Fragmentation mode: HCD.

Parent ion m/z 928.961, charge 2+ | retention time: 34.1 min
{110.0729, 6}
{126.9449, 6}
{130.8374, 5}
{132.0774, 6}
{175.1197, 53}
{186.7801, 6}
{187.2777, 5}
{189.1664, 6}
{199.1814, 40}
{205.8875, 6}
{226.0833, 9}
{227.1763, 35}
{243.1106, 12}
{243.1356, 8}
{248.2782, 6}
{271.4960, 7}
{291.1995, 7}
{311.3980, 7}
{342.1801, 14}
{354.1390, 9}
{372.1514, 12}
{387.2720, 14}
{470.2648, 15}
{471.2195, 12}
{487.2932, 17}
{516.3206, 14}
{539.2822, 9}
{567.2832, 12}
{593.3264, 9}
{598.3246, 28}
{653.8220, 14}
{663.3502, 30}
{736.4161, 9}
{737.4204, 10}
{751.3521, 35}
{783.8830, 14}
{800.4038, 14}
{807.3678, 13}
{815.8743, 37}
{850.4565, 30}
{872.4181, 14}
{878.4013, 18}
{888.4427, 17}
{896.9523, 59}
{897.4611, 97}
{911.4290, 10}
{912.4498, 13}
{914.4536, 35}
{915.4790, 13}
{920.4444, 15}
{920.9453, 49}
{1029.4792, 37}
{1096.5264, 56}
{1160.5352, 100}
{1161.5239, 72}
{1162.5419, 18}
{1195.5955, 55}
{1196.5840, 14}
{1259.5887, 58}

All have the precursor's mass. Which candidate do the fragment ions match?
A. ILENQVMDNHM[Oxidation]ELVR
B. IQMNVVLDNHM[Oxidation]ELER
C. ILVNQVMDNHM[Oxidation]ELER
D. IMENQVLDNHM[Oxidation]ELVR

Option: A; peptide: ILENQVMDNHM[Oxidation]ELVR.

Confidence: 0.99
Marked peaks:
mz,ion
1160.54,y9
897.46,precursor-CH4SO++ 13C
896.95,precursor-CH4SO++
1259.59,y10
1096.53,y9-CH4SO
1195.60,y10-CH4SO
175.12,y1
199.18,a2
815.87,y13++
1029.48,y8
914.45,y7
227.18,b2
751.35,y12++
850.46,y7-CH4SO
663.35,y5
598.32,b5
920.44,precursor-NH3++
470.26,b4
342.18,internal NQV
872.42,y14++
387.27,y3
800.40,y6
516.32,y4
807.37,y13-NH3++
372.15,internal ENQ
243.11,internal NQ
471.22,internal ENQV
736.42,y6-CH4SO
243.14,internal LE
110.07,immonium H